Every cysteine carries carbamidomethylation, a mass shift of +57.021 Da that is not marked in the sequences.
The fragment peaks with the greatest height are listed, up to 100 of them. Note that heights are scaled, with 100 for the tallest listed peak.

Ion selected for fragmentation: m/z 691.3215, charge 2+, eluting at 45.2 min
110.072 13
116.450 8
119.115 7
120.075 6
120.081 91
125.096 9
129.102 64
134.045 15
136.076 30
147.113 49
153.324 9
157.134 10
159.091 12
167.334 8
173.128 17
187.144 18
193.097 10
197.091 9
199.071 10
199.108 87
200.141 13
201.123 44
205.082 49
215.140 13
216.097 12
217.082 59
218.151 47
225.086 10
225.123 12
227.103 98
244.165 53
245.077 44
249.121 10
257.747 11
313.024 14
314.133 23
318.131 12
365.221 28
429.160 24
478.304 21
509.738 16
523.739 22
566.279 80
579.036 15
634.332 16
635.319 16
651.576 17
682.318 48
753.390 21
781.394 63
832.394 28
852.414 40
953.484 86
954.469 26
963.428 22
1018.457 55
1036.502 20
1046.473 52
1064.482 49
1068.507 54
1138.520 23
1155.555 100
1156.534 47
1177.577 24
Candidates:
* PESN(+0.98)TAGMDIFAK [99%]
Elemental formula: C59H92N14O22S | Calculated mass: 1380.6231 Da | From protein: Chloride intracellular channel protein 4 (CLIC4, Q9Y696) | Residues: 112-124 | Protein's organism: Homo sapiens | Residues the ladder does not order: P1-E2, T5-A6, G7-D9
Fragment matches: 120.08 immonium F; 129.10 y1-H2O; 147.11 y1; 199.07 int ES-H2O; 199.11 a2; 200.14 y2-H2O; 201.12 y2-NH3; 217.08 int ES; 218.15 y2; 227.10 b2; 314.13 b3; 365.22 y3; 429.16 b4; 478.30 y4; 682.32 precursor-H2O²⁺; 781.39 y7; 953.48 y9; 1068.51 y10; 1138.52 y11-NH3; 1155.56 y11

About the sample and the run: The specimen is from Homo sapiens. The method of fragmentation was HCD.